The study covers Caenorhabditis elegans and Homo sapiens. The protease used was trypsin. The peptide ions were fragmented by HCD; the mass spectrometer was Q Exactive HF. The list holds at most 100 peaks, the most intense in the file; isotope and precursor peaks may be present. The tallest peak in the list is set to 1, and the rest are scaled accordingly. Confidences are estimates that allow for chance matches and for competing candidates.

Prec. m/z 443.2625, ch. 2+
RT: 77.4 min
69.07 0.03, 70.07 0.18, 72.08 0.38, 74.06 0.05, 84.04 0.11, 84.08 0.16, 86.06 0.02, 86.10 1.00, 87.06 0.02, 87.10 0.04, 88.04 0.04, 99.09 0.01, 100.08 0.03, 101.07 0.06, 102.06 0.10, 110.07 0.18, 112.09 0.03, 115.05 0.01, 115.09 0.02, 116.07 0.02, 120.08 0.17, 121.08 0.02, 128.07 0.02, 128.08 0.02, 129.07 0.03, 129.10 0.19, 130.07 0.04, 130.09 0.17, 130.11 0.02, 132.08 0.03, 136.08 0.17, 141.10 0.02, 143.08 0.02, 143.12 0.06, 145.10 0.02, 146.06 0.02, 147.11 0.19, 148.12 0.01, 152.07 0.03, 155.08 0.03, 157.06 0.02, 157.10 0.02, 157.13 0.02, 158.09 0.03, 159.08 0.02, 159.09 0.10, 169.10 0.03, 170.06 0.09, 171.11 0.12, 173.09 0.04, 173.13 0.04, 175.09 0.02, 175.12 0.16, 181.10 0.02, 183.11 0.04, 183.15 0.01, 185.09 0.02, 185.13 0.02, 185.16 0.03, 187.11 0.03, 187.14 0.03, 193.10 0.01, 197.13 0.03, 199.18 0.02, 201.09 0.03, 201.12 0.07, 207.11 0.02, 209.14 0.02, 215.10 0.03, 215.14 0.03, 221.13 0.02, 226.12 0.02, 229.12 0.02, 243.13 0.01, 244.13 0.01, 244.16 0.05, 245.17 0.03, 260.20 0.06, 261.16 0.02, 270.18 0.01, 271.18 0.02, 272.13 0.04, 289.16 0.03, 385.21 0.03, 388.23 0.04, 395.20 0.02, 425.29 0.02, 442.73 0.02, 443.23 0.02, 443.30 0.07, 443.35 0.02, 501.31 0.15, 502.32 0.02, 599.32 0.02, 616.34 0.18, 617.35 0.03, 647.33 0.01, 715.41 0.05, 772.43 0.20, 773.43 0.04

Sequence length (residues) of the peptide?
8 residues in total.

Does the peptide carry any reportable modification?
No, none.

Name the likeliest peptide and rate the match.
IGVDLVNR
Probability correct: 0.99
Other possibilities: none

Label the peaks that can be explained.
86.10: immonium L/I
72.08: immonium V
772.43: y7
129.10: int(GV-CO)
616.34: y5
175.12: y1
501.31: y4
171.11: b2
201.12: int(DL-CO)
143.12: a2
715.41: y6
87.10: immonium L/I M+1
388.23: y3
88.04: immonium D
773.43: y7 M+1
112.09: immonium R-NH3
158.09: y1-NH3
187.11: int(VD-CO)
215.10: int(VD)
289.16: y2
385.21: b4
617.35: y5 M+1
229.12: int(DL)
87.06: immonium N
157.10: int(GV)
502.32: y4 M+1
130.11: int(GV-CO) M+1
599.32: y5-NH3
270.18: b3

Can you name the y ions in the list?
y1, y2, y3, y4, y5, y6 and y7.

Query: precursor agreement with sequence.
The calculated m/z comes out at 443.2613, for an error of +2.8 ppm.

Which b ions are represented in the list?
b2, b3 and b4.

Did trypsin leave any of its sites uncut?
No, none.